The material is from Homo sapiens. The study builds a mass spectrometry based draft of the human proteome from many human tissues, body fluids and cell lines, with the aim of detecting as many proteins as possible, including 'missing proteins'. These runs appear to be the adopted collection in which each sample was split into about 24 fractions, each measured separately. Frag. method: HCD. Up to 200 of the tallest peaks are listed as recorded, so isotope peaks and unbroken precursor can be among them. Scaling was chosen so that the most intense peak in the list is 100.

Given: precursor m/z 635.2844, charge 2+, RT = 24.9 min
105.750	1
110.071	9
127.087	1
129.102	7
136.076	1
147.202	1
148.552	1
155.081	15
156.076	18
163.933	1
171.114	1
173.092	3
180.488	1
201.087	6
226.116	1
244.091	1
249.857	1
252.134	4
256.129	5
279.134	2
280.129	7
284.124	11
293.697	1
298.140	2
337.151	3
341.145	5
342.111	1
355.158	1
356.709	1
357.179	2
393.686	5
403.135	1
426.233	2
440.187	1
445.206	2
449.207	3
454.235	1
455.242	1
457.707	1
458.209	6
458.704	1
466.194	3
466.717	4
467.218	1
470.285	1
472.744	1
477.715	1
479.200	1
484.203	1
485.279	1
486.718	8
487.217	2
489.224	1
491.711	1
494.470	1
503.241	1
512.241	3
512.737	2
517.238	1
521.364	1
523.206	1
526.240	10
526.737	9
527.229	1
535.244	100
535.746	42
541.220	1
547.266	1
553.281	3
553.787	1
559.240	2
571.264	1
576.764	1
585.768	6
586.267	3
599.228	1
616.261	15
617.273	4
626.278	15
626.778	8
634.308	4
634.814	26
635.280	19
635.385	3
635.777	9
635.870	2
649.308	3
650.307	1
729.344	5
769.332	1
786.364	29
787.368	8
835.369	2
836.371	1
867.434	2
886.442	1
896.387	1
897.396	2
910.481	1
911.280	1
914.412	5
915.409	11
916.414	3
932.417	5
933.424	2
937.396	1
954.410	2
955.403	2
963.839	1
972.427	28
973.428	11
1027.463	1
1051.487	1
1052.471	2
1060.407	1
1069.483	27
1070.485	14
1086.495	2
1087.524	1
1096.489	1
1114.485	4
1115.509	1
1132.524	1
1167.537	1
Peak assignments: 156.076 y1; 403.135 y3; 559.240 y4; 616.261 y5; 729.344 y6; 786.364 y7; 393.686 y7++; 915.409 y8; 458.209 y8++; 972.427 y9; 486.718 y9++; 1069.483 y10; 535.244 y10++; 585.768 y11++; 201.087 b2; 298.140 b3; 355.158 b4; 484.203 b5; 541.220 b6; 867.434 b9; 1027.463 b10; 1114.485 b11; 599.228 y5-NH3; 769.332 y7-NH3; 897.396 y8-H2O; 449.207 y8-H2O++; 477.715 y9-H2O++; 526.240 y10-H2O++; 576.764 y11-H2O++; 280.129 b3-H2O; 337.151 b4-H2O; 466.194 b5-H2O; 1096.489 b11-H2O; 173.092 a2; 1086.495 a11; 626.278 p-H2O++; 635.280 p++; 127.087 int PG-CO; 155.081 int PG; 171.114 int GL; 244.091 int GEG; 256.129 int TPG; 284.124 int PGE; 341.145 int PGEG; 110.071 H immonium; 487.217 y9++ iso1; 526.737 y10-H2O++ iso1; 535.746 y10++ iso1; 586.267 y11++ iso1; 626.778 p-H2O++ iso1; 635.777 p++ iso1; 787.368 y7 iso1; 916.414 y8 iso1; 973.428 y9 iso1; 1070.485 y10 iso1
First choice: (ac)-GTPGEGLGRC(cam)SH 0.99
Molecular formula: C50H80N18O19S | Error: -2.0 ppm | Matched intensity: 79% | Bond coverage: 11 of 11 | Source protein: Putative hydrolase DDAH2 (DDAH2, O95865) | Species: Homo sapiens | Neutral mass: 1268.554 Da | Order not fixed by the main ion series: none